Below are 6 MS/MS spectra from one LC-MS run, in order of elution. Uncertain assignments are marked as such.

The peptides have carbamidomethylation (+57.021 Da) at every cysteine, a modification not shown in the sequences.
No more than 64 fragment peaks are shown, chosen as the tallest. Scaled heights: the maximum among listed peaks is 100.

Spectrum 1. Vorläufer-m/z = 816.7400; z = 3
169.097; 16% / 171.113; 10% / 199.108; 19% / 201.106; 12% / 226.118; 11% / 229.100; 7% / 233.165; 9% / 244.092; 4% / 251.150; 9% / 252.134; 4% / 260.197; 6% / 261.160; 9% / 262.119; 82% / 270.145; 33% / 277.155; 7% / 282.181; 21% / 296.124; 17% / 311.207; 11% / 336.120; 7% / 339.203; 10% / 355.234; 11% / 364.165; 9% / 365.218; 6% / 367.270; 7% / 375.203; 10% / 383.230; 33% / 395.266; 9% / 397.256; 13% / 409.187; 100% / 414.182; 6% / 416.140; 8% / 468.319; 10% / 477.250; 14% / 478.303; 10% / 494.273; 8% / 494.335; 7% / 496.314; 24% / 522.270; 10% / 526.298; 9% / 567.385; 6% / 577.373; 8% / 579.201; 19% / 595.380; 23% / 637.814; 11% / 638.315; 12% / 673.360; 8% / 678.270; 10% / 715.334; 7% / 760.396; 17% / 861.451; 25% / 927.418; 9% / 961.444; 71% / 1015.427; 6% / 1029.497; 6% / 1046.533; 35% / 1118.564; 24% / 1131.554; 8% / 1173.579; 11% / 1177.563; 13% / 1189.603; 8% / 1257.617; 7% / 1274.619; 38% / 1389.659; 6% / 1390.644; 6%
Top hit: TPALIVYGDQDPMGQTSFEHLK with an M+1 precursor
Reliability: 0.90
Mods: none | Matched intensity: 47% | Protein: Putative protein-lysine deacylase ABHD14B (ABHD14B, Q96IU4) | Organism: Homo sapiens | Residues the ladder does not order: T1-P2, Y7-Q10, G14-Q15, L21-K22
Interpreted peaks:
- a2, 171.113
- b2, 199.108
- b3-H2O, 252.134
- y2, 260.197
- b3, 270.145
- int. PAL, 282.181
- int. YGD, 336.120
- a4, 355.234
- b4-H2O, 365.218
- b4, 383.230
- int. PALI, 395.266
- y3, 397.256
- int. PMGQ, 414.182
- int. GDQD, 416.140
- a5, 468.319
- b5-H2O, 478.303
- int. PALIV, 494.335
- b5, 496.314
- y4, 526.298
- a6, 567.385
- b6-H2O, 577.373
- b6, 595.380
- y11++, 637.814
- y11++ isotope, 638.315
- y5, 673.360
- y6, 760.396
- y7, 861.451
- y9-NH3, 1029.497
- y9, 1046.533
- b11, 1173.579
- y10, 1177.563
- y11, 1274.619
- y12, 1389.659

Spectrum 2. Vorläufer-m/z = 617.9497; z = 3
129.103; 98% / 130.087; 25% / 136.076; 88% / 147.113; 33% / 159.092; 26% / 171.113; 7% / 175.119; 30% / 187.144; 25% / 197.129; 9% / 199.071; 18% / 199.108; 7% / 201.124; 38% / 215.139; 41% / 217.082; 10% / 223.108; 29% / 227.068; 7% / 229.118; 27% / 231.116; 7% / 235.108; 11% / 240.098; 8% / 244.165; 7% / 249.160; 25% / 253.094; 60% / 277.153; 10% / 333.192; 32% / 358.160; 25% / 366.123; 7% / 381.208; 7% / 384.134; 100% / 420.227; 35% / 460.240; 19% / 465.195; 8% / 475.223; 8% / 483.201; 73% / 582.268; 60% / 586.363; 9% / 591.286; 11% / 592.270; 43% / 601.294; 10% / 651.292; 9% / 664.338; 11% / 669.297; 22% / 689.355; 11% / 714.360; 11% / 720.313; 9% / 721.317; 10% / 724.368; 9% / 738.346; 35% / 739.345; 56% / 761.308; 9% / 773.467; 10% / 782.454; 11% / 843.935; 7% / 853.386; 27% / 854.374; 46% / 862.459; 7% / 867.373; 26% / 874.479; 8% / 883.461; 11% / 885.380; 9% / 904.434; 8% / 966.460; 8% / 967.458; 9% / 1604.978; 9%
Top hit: DHMVVSSELDFGN[Deamidated]SWK
Reliability: 0.98
Mods: deamidation on N13 | Matched intensity: 62% | Protein: Mucin-2 (MUC2, Q02817) | Organism: Homo sapiens | Residues the ladder does not order: D1-H2, S7-E8, G12-N13
Interpreted peaks:
- y1-H2O, 129.103
- y1-NH3, 130.087
- y1, 147.113
- imm W, 159.092
- int. SE-H2O, 199.071
- int. LD-CO, 201.124
- int. SE, 217.082
- int. LD, 229.118
- int. MV, 231.116
- b2, 253.094
- y2, 333.192
- int. ELD, 358.160
- b3-H2O, 366.123
- b3, 384.134
- y3, 420.227
- b4-H2O, 465.195
- y8-H2O++, 475.223
- b4, 483.201
- b5, 582.268
- y5, 592.270
- b6-H2O, 651.292
- b6, 669.297
- y6-H2O, 721.317
- y6, 739.345
- y7, 854.374
- b8-H2O, 867.373
- b8, 885.380
- y8, 967.458

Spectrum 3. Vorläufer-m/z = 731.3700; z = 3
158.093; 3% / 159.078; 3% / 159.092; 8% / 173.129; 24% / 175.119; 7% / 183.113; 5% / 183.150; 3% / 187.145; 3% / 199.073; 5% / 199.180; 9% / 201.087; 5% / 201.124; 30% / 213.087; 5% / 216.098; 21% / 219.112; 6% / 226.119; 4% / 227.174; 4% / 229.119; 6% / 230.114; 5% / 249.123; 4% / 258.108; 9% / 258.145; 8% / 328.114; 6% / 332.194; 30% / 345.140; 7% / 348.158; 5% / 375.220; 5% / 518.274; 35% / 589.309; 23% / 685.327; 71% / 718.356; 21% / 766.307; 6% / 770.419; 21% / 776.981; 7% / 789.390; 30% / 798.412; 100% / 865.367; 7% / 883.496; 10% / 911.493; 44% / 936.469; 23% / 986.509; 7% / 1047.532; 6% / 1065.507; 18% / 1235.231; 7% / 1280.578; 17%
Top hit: RQEEAALLSQEFAEAWGQK with an M+1 precursor
Reliability: 0.90
Mods: none | Matched intensity: 86% | Protein: Angiotensin-converting enzyme (ACE, P12821) | Organism: Homo sapiens | Residues the ladder does not order: R1-A6, S9-Q10, G17-K19
Interpreted peaks:
- imm W, 159.092
- int. LS-CO, 173.129
- int. LS-H2O, 183.113
- int. LL-CO, 199.180
- int. EA, 201.087
- int. LS, 201.124
- int. SQ, 216.098
- int. FA, 219.112
- int. LL, 227.174
- int. QE-CO, 230.114
- int. QE, 258.108
- y2-NH3, 258.145
- y3, 332.194
- int. SQE, 345.140
- int. EFA, 348.158
- y4, 518.274
- y5, 589.309
- b6, 685.327
- y6, 718.356
- a7, 770.419
- y7, 789.390
- b7, 798.412
- a8, 883.496
- b8, 911.493
- y8, 936.469
- y9, 1065.507
- y11, 1280.578

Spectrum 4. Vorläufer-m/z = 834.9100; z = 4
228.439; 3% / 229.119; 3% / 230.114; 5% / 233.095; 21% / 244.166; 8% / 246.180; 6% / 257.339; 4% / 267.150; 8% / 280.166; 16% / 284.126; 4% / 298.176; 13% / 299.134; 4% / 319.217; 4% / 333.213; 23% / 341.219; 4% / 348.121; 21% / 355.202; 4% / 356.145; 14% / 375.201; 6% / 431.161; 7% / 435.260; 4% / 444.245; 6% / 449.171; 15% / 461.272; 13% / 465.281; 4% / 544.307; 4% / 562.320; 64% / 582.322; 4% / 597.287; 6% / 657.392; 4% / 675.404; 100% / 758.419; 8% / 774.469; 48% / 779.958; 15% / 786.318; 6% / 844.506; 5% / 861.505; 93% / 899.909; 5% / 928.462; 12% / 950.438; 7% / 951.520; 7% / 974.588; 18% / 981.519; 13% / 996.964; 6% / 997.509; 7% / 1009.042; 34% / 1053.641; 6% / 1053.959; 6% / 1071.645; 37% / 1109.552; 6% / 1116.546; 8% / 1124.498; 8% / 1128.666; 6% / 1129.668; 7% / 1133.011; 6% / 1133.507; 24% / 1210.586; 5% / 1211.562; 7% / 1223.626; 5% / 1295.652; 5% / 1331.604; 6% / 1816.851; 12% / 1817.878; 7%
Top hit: SEMTPEELQKREEEEFN[Deamidated]TGPLSVLTQSVK
Reliability: 0.50
Close rivals: SEMTPEELQKREEEEFNTGPLSVLTQSVK with an M+1 precursor, probability 0.25; SEMTPEELQ[Deamidated]KREEEEFNTGPLSVLTQSVK, probability 0.15
Protein: Small nuclear ribonucleoprotein Sm D2 (SNRPD2, P62316) | Organism: Homo sapiens
Interpreted peaks, assuming the first:
- int. TQ, 230.114
- int. MT, 233.095
- y2, 246.180
- int. PLS-H2O, 280.166
- int. PLS, 298.176
- y3, 333.213
- b3, 348.121
- int. PEE, 356.145
- b4-H2O, 431.161
- y4-NH3, 444.245
- b4, 449.171
- y4, 461.272
- y5-H2O, 544.307
- y5, 562.320
- int. PEELQ, 597.287
- y6-H2O, 657.392
- y6, 675.404
- y7, 774.469
- y8, 861.505
- y9, 974.588
- b16++, 996.964
- y10-H2O, 1053.641
- y10, 1071.645
- b19-H2O++, 1124.498
- y11, 1128.666
- y11 isotope, 1129.668
- b19++, 1133.507
- b23++, 1331.604

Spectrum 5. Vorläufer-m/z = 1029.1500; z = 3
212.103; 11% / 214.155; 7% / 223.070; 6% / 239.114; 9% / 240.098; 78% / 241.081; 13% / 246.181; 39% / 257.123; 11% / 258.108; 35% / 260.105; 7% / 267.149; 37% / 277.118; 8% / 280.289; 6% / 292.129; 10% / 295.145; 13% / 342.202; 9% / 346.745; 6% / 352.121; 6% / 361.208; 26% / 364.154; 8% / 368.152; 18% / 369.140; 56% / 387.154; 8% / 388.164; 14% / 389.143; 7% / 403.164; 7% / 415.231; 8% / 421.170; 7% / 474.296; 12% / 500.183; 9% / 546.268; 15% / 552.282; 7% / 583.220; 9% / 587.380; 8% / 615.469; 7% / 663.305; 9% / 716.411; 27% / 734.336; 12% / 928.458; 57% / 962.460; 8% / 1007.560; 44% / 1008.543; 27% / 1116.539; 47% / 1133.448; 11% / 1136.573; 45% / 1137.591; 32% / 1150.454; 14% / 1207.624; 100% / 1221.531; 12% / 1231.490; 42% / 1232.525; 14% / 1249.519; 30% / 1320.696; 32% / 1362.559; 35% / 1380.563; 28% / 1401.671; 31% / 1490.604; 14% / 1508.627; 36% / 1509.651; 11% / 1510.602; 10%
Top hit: EQEMTEMRDVMQQQLAEYQELLDVK with an M+1 precursor
Reliability: 0.85
Mods: none | Matched intensity: 65% | Protein: Lamin-B2 (LMNB2, Q03252) | Organism: Homo sapiens | Residues the ladder does not order: E1-Q2, M4-D9, Y18-Q19, V24-K25
Interpreted peaks:
- b2-H2O, 240.098
- b2-NH3, 241.081
- y2, 246.181
- int. QQ, 257.123
- b2, 258.108
- int. MQ, 260.105
- int. YQ, 292.129
- int. LLD, 342.202
- y3, 361.208
- int. AEY, 364.154
- b3-H2O, 369.140
- b3, 387.154
- int. MQQ, 388.164
- int. EYQ-H2O, 403.164
- int. EYQ, 421.170
- y4, 474.296
- b4-H2O, 500.183
- y5, 587.380
- y6, 716.411
- y8, 1007.560
- y9, 1136.573
- b9, 1150.454
- y10, 1207.624
- a10, 1221.531
- b10-H2O, 1231.490
- b10, 1249.519
- y11, 1320.696
- b11-H2O, 1362.559
- b11, 1380.563
- b12-H2O, 1490.604
- b12, 1508.627

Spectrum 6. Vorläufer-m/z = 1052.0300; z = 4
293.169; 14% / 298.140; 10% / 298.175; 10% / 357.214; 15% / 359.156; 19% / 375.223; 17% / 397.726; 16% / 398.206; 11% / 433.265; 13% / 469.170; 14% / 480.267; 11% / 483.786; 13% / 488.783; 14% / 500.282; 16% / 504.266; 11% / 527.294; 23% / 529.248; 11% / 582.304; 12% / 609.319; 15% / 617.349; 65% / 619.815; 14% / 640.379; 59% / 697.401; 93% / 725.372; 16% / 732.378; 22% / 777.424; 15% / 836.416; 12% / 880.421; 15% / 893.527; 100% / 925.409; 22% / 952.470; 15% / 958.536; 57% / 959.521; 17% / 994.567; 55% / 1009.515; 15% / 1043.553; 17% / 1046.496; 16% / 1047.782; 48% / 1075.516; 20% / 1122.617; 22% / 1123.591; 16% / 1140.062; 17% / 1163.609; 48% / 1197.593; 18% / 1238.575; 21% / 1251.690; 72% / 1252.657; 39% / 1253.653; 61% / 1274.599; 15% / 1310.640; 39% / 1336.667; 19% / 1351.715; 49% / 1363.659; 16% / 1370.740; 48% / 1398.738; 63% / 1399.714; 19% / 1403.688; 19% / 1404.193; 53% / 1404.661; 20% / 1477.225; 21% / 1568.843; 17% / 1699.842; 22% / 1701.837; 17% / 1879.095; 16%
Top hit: LREQLGPVTQEFWDNLEKETEGLRQEMSKDLEEVK with an M+1 precursor
Reliability: 0.90
Mods: none | Matched intensity: 48% | Protein: Apolipoprotein A-I (APOA1, P02647) | Organism: Homo sapiens | Residues the ladder does not order: L1-Q4, N15-K29, E33-K35
Interpreted peaks:
- int. PVT, 298.175
- y3-H2O, 357.214
- int. TQE, 359.156
- y3, 375.223
- b7++, 397.726
- b9-H2O++, 488.783
- y4, 504.266
- b4, 527.294
- y5, 617.349
- b5, 640.379
- b6, 697.401
- y6, 732.378
- b7-NH3, 777.424
- b8, 893.527
- b9, 994.567
- b10, 1122.617
- y22++, 1310.640
- a12, 1370.740
- b12, 1398.738
- y23++, 1403.688
- y23++ isotope, 1404.193
- y24++, 1477.225
- b14, 1699.842

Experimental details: The analysed material came from Homo sapiens. The digesting enzyme was trypsin. How were the ions fragmented? By HCD.